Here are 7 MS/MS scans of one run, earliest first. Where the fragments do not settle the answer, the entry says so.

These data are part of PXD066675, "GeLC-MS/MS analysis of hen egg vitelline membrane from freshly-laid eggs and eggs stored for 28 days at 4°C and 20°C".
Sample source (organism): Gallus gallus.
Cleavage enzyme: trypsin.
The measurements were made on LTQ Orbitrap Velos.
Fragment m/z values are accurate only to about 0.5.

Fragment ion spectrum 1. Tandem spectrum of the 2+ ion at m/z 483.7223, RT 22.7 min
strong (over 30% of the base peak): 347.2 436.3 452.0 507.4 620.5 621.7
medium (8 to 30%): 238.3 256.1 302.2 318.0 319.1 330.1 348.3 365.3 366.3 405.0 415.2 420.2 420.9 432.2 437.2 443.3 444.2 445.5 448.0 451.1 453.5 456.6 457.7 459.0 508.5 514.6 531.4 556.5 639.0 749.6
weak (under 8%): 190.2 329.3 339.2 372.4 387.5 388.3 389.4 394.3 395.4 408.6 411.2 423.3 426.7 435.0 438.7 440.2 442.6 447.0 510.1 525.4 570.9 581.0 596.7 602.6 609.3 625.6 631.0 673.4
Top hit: (cam)-C(cam)ELAAAM(ox)K, about even, 45%; alternatively C(cam)E(cam)LAAAM(ox)K, about even, 40%
The doubt is over which residue is modified.
Annotation, taking the likeliest candidate:
620.5 y6
507.4 y5
347.2 b2
436.3 y4
621.7 y6 13C
365.3 y3
508.5 y5 13C
531.4 b4
437.2 y4 13C
749.6 y7
432.2 a3
329.3 b2-H2O
190.2 a1
673.4 b6

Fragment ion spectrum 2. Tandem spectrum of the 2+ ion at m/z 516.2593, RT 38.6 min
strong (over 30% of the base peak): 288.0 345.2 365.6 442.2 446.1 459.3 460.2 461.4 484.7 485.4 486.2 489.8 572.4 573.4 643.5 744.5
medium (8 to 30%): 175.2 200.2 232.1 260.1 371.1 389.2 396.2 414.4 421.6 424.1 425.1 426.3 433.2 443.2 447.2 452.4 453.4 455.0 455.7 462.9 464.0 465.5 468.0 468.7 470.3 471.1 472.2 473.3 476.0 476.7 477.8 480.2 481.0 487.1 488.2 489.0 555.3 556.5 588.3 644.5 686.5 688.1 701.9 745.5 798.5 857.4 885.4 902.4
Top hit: (cam)-DDTALNGIR, about even, 45%; alternatively DD(cam)TALNGIR, less likely, 15%; alternatively D(cam)DTALNGIR, less likely, 15%
The doubt is over which residue is modified.
Annotation, taking the likeliest candidate:
744.5 y7
459.3 y4
572.4 y5
643.5 y6
288.0 b2
345.2 y3
644.5 y6 13C
389.2 b3
745.5 y7 13C
175.2 y1
555.3 b5-H2O or y5-NH3
371.1 b3-H2O
857.4 b8
260.1 a2

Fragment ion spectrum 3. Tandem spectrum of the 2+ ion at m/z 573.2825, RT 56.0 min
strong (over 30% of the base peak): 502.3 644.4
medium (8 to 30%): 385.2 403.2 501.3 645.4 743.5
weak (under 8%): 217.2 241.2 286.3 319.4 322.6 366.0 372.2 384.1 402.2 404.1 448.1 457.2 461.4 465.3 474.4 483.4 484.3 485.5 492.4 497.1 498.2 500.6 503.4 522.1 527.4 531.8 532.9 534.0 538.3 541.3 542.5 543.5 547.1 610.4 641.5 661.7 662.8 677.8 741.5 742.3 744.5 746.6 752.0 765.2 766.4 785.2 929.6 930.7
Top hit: N(deam)TWVPVEGSR, almost certain, 98%
Modifications: deamidation on N1
Chemical formula: C50H76N14O17
Share of listed intensity explained: 73%
Backbone bonds with an ion: 3 of 9
Order not fixed by the main ion series: N1-T2, P5-R10
Annotation:
644.4 y6
502.3 b4
403.2 b3
743.5 y7
645.4 y6 13C
385.2 b3-H2O
465.3 y8++
929.6 y8
484.3 b4-H2O
503.4 b4 13C
474.4 a4
744.5 y7 13C
485.5 b4-H2O 13C
930.7 y8 13C
404.1 b3 13C

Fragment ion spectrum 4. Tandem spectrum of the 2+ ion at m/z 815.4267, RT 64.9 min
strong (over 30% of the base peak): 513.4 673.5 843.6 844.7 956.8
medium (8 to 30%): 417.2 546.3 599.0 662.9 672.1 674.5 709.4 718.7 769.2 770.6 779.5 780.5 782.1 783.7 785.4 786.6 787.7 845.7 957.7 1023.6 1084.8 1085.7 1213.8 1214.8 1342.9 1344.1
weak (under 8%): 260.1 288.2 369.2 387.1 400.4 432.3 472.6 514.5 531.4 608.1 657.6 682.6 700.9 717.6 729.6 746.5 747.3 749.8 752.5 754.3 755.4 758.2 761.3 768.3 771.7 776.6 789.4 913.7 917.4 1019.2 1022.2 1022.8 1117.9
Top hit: C(pam)LEEQLGLC(cam)PLKR, more likely than not, 75%
Annotation:
843.6 y7
673.5 y5
956.8 y8
513.4 y4
1084.8 y9
787.7 b6
786.6 y6
672.1 y11++
1085.7 y9 13C
1213.8 y10
417.2 b3
1342.9 y11
770.6 b6-NH3
1344.1 y11 13C
546.3 b4
514.5 y4 13C
288.2 b2
1117.9 b9
657.6 b5-NH3
771.7 b6-NH3 13C

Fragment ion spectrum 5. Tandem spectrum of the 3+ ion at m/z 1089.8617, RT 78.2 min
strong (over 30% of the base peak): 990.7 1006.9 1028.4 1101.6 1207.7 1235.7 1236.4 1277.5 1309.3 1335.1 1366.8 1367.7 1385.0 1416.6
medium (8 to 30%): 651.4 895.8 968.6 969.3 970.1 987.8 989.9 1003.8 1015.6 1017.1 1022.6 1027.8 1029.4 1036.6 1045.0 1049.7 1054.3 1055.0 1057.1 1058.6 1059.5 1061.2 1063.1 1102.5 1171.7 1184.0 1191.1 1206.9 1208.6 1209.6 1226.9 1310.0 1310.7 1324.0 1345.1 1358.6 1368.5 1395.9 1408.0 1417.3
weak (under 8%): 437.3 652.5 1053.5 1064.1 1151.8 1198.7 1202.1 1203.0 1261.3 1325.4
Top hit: ADLHVDM(ox)GPDGNLQLLTSAC(cam)RPTVQAQSTR, about even, 40%
Annotation:
1366.8 y25++
1235.7 y23++
1416.6 y26++
1309.3 y24++
1063.1 b20++
1015.6 y18++
1206.9 y22++
651.4 b6
437.3 b4

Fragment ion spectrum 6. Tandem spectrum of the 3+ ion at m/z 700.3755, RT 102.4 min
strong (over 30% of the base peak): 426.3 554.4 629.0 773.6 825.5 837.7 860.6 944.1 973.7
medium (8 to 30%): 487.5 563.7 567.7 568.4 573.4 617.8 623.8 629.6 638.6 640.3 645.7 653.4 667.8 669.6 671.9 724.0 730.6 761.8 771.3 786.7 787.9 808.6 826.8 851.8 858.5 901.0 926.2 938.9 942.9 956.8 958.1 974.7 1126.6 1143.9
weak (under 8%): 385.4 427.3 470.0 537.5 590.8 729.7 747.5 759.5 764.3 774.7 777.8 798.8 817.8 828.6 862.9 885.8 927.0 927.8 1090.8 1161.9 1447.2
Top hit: LVYENQLISTID(cam)VQPGPR, highly likely, 90%
Modifications: carbamidomethylation on D12
Chemical formula: C93H151N25O30
Share of listed intensity explained: 57%
Backbone bonds with an ion: 9 of 17
Order not fixed by the main ion series: L1-V2, Y3-Q6, S9-T10, P15-R18
Annotation:
426.3 y4
825.5 y7
837.7 b14++
973.7 b8
860.6 b7
629.0 b11-H2O++
554.4 y5
773.6 b13++
944.1 y16++
563.7 y10++
724.0 b12++
653.4 y6
1126.6 y10
974.7 b8 13C
487.5 b8++
828.6 b14-H2O++
747.5 b6
470.0 y8++
427.3 y4 13C

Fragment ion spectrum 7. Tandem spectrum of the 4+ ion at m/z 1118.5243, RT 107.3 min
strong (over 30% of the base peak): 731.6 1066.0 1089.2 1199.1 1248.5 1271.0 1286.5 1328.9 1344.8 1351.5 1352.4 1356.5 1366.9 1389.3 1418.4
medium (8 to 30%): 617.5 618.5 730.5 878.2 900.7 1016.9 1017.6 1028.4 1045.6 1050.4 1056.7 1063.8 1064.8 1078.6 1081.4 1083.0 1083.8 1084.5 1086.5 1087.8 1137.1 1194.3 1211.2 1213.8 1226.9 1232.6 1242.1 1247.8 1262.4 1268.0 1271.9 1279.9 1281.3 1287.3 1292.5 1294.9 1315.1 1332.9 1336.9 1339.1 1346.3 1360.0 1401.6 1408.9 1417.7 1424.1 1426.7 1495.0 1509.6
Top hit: none found